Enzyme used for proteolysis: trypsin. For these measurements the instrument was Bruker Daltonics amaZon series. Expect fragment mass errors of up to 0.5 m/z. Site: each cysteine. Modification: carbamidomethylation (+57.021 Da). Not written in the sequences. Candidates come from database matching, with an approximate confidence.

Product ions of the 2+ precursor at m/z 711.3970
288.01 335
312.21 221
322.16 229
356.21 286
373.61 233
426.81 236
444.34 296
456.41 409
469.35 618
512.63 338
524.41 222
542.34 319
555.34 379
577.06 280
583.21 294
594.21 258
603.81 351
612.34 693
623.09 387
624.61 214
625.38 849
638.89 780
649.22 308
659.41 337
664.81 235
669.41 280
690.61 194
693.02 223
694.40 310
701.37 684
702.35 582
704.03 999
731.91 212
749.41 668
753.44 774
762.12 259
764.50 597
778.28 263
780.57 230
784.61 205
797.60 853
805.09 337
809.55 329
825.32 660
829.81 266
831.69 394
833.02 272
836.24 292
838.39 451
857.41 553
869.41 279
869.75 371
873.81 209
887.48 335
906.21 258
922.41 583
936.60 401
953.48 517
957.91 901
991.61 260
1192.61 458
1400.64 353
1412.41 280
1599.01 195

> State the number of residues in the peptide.
Peptide length = 13 residues.

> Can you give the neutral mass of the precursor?
Multiplying (m/z − 1.00728) by 2 gives a neutral mass of 1420.779 Da.

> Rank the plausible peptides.
VVISGNVQGVFFR (0.99)

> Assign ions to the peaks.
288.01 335 ?
312.21 221 b3
322.16 229 y2
356.21 286 ?
373.61 233 ?
426.81 236 y7++
444.34 296 ?
456.41 409 b5
469.35 618 y3
512.63 338 y9++
524.41 222 ?
542.34 319 ?
555.34 379 ?
577.06 280 ?
583.21 294 ?
594.21 258 ?
603.81 351 ?
612.34 693 y11++
623.09 387 ?
624.61 214 ?
625.38 849 y5
638.89 780 ?
649.22 308 ?
659.41 337 ?
664.81 235 ?
669.41 280 b7
690.61 194 ?
693.02 223 ?
694.40 310 ?
701.37 684 ?
702.35 582 ?
704.03 999 ?
731.91 212 ?
749.41 668 ?
753.44 774 y6
762.12 259 ?
764.50 597 ?
778.28 263 ?
780.57 230 b8-NH3
784.61 205 ?
797.60 853 b8
805.09 337 ?
809.55 329 ?
825.32 660 ?
829.81 266 ?
831.69 394 ?
833.02 272 ?
836.24 292 ?
838.39 451 ?
857.41 553 ?
869.41 279 ?
869.75 371 ?
873.81 209 ?
887.48 335 ?
906.21 258 ?
922.41 583 ?
936.60 401 ?
953.48 517 b10
957.91 901 ?
991.61 260 ?
1192.61 458 ?
1400.64 353 ?
1412.41 280 ?
1599.01 195 ?